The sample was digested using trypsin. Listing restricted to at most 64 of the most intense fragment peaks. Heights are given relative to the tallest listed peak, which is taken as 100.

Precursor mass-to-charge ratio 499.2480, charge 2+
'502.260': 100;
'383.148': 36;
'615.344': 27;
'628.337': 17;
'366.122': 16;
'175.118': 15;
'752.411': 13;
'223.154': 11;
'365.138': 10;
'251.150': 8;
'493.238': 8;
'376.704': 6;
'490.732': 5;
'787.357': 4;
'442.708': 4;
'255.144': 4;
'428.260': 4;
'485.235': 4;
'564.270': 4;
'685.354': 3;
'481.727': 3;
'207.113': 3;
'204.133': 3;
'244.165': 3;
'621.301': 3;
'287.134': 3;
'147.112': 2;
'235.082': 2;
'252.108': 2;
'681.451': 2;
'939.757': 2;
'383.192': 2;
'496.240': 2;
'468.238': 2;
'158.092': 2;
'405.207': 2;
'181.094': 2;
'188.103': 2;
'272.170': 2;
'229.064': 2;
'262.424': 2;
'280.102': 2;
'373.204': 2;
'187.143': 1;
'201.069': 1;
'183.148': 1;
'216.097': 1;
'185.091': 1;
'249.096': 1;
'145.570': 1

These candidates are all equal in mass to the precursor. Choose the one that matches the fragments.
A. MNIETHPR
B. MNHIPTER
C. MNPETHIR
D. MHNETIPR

MNHIPTER, choice B.

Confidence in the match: 99%
Fragment ions: 158.09 is y1-17 | 175.12 is y1 | 223.15 is int. HI-28 | 229.06 is b2-17 | 251.15 is int. HI | 252.11 is int. NH | 287.13 is y2-17 | 365.14 is b3-18 | 366.12 is b3-17 | 376.70 is y6^2 | 383.15 is b3 | 405.21 is y3 | 485.24 is y4-17 | 490.73 is precursor-17^2 | 502.26 is y4 | 615.34 is y5